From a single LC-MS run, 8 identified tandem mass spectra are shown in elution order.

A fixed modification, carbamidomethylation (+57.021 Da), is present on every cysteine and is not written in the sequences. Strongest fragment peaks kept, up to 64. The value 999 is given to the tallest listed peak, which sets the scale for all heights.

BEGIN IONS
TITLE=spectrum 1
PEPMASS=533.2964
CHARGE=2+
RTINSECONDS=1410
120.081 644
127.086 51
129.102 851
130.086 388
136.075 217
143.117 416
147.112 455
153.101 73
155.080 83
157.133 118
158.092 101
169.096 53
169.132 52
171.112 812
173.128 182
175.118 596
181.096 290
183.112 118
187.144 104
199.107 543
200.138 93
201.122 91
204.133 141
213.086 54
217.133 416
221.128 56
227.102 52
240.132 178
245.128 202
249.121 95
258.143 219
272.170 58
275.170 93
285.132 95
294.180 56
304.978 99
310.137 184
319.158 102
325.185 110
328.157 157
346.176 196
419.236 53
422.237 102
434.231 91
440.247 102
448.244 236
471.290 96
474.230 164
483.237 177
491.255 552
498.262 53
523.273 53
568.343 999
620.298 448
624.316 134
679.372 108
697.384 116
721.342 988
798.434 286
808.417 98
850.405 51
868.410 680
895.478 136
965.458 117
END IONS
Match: AVPTEPPVQK
Confidence: 99%
Modifications: none
Bond coverage: 7 of 9
Ion assignments: 129.102 = y1-H2O; 130.086 = y1-NH3; 143.117 = a2; 147.112 = y1; 153.101 = b2-H2O; 171.112 = b2; 258.143 = y2-NH3; 275.170 = y2; 294.180 = int(PPV); 325.185 = int(PVQ); 422.237 = int(PPVQ); 448.244 = y8++; 471.290 = y4; 568.343 = y5; 679.372 = y6-H2O; 697.384 = y6; 798.434 = y7; 895.478 = y8
Further peaks fit a co-eluting peptide: TPFTEGTSAR (2+), giving 175.118 = y1; 199.107 = b2; 346.176 = b3; 434.231 = y4; 491.255 = y5; 620.298 = y6; 721.342 = y7; 868.410 = y8; 965.458 = y9

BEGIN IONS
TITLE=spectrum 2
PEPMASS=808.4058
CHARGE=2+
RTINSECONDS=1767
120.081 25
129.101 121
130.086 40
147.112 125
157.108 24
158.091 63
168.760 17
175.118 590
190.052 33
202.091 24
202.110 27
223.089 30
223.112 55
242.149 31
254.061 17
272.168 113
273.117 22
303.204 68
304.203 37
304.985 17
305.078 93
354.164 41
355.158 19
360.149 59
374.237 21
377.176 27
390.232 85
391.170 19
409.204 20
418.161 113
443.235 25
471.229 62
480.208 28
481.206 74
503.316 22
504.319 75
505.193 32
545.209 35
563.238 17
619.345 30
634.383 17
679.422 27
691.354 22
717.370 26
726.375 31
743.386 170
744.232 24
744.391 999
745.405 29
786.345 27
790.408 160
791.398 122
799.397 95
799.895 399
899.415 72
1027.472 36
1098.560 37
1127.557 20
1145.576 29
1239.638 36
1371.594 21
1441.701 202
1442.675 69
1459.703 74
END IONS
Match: RANENSNIQVLSDR
Confidence: 99%
Modifications: none
Bond coverage: 5 of 13
Ion assignments: 157.108 = y1-H2O; 158.091 = y1-NH3; 175.118 = y1; 273.117 = y2-NH3; 360.149 = y3-NH3; 377.176 = y3; 443.235 = a4; 471.229 = b4; 786.345 = b7; 799.397 = prec-H2O++; 799.895 = prec-NH3++; 1145.576 = y10; 1239.638 = b11; 1441.701 = b13; 1442.675 = y13-NH3; 1459.703 = y13

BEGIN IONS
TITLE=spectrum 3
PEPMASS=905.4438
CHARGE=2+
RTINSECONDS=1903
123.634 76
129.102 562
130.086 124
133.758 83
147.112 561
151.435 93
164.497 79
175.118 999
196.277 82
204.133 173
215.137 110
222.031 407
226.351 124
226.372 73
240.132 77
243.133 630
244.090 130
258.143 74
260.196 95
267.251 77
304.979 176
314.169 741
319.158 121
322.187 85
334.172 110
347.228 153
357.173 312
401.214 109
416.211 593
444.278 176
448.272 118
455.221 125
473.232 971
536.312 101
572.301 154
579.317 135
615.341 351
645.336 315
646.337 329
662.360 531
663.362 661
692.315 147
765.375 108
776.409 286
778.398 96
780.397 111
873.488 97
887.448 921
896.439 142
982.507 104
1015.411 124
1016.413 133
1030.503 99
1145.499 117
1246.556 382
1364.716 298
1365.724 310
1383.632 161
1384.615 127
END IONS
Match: LEAIHTDHQGEMTSLK
Confidence: 90%
Modifications: none
Bond coverage: 11 of 15
Ion assignments: 129.102 = y1-H2O; 130.086 = y1-NH3; 147.112 = y1; 215.137 = a2; 243.133 = b2; 260.196 = y2; 314.169 = b3; 322.187 = int(AIH); 347.228 = y3; 448.272 = y4; 579.317 = y5; 692.315 = y12++; 765.375 = y7; 780.397 = b7; 896.439 = prec-H2O++; 1030.503 = y9; 1246.556 = y11; 1383.632 = y12

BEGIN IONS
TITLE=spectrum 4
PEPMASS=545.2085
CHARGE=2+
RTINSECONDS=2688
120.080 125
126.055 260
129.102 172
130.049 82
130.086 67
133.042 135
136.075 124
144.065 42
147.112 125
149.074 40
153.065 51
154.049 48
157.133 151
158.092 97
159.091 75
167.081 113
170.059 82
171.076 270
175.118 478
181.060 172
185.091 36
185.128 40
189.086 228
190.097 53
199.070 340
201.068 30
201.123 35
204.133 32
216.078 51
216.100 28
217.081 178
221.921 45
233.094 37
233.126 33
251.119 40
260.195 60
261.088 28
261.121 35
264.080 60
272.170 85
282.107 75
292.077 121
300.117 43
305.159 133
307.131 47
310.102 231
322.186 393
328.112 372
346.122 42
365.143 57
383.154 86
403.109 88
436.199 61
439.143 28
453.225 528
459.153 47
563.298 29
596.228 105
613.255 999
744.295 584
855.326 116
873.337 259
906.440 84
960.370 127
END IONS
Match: ESEMCMFR
Confidence: 99%
Modifications: only the fixed ones
Bond coverage: 7 of 7
Ion assignments: 120.080 = imm. F; 133.042 = imm. C(cam); 158.092 = y1-NH3; 175.118 = y1; 189.086 = a2; 199.070 = b2-H2O; 217.081 = b2; 233.094 = int(EM-CO); 261.088 = int(EM); 264.080 = int(MC-CO); 292.077 = int(MC); 305.159 = y2-NH3; 307.131 = y4++; 322.186 = y2; 328.112 = b3-H2O; 346.122 = b3; 436.199 = y3-NH3; 439.143 = int(CMF); 453.225 = y3; 459.153 = b4-H2O; 596.228 = y4-NH3; 613.255 = y4; 744.295 = y5; 855.326 = y6-H2O; 873.337 = y6; 960.370 = y7

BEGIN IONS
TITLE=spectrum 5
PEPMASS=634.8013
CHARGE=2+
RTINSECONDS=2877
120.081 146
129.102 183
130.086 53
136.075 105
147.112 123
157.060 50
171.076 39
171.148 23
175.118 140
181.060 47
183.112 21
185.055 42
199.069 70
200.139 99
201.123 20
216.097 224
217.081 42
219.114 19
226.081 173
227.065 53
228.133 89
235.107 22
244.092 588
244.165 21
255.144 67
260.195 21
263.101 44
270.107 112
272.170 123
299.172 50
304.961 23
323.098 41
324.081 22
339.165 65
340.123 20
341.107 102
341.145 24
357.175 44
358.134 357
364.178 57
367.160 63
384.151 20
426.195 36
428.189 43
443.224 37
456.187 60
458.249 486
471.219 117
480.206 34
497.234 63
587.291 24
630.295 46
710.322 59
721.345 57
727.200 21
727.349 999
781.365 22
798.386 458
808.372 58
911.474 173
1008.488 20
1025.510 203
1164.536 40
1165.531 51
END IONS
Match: NENLAPGDWPR
Confidence: 99%
Modifications: none
Bond coverage: 8 of 10
Ion assignments: 175.118 = y1; 200.139 = int(NL-CO); 216.097 = a2; 226.081 = b2-H2O; 227.065 = b2-NH3; 228.133 = int(NL); 244.092 = b2; 255.144 = y2-NH3; 270.107 = int(PGD); 272.170 = y2; 299.172 = int(NLA); 339.165 = int(ENL-H2O); 340.123 = b3-H2O; 341.107 = b3-NH3; 341.145 = int(APGD); 357.175 = int(ENL); 358.134 = b3; 364.178 = y6++; 443.224 = a4; 456.187 = int(PGDW); 458.249 = y3; 471.219 = b4; 630.295 = y5; 710.322 = y6-NH3; 727.349 = y6; 781.365 = y7-NH3; 798.386 = y7; 911.474 = y8; 1008.488 = y9-NH3; 1025.510 = y9

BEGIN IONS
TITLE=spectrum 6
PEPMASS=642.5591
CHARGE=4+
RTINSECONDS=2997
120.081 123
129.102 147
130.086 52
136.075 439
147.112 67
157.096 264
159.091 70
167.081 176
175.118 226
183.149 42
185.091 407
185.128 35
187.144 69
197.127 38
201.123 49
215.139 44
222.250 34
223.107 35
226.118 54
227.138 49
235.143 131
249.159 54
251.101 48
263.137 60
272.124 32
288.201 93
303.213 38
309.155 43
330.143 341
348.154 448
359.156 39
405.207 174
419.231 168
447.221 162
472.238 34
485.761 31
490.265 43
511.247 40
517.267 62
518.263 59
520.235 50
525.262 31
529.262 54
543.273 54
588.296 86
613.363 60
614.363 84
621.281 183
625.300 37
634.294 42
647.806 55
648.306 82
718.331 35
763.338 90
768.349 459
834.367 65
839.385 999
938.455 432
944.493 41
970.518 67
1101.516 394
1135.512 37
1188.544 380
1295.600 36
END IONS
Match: TLAAHDRDNQTAPQTLADMGGDLR
Confidence: 90%
Modifications: none
Bond coverage: 8 of 23
Ion assignments: 175.118 = y1; 187.144 = a2; 197.127 = b2-H2O; 215.139 = b2; 288.201 = y2; 517.267 = y5; 647.806 = b12++; 648.306 = y6; 763.338 = y7; 834.367 = y8; 1188.544 = b23-NH3++

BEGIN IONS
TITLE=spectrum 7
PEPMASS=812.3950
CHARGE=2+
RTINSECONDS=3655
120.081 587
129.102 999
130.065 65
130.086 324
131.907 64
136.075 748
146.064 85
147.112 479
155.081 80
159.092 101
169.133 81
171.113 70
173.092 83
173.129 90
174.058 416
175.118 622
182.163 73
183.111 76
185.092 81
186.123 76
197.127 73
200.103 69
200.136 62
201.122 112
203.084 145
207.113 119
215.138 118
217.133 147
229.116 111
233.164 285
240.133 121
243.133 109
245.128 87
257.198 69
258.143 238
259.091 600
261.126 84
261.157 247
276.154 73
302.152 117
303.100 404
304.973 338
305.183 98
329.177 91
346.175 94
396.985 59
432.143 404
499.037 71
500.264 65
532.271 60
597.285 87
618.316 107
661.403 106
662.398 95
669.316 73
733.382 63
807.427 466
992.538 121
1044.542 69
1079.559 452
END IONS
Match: [+42.0106]-MEELSGKPLSYAEK
Confidence: 99%
Modifications: acetylation on the N-terminus
Bond coverage: 9 of 13
Ion assignments: 129.102 = y1-H2O; 130.086 = y1-NH3; 136.075 = imm. Y; 146.064 = a1; 147.112 = y1; 174.058 = b1; 258.143 = y2-H2O; 276.154 = y2; 303.100 = b2; 329.177 = y3-H2O; 432.143 = b3; 532.271 = int(PLSYA); 597.285 = y5; 807.427 = y7; 992.538 = y9; 1079.559 = y10

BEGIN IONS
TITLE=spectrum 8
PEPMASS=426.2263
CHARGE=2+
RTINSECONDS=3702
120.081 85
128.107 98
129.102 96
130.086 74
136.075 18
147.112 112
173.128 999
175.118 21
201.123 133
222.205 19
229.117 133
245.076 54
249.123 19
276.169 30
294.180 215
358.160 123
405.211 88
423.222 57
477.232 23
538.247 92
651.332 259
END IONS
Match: SILDEFK
Confidence: 95%
Modifications: none
Bond coverage: 5 of 6
Ion assignments: 120.081 = imm. F; 129.102 = y1-H2O; 130.086 = y1-NH3; 147.112 = y1; 173.128 = a2; 201.123 = b2; 229.117 = int(LD); 245.076 = int(DE); 276.169 = y2-H2O; 294.180 = y2; 358.160 = int(LDE); 405.211 = y3-H2O; 423.222 = y3; 538.247 = y4; 651.332 = y5

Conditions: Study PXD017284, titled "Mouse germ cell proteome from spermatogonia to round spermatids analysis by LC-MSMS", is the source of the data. The material is from Mus musculus. Recorded for this sample: material: male germ cells; fraction: fraction 1. The protein sample was treated with trypsin for digestion. How were the spectra acquired? On Q Exactive HF, using HCD.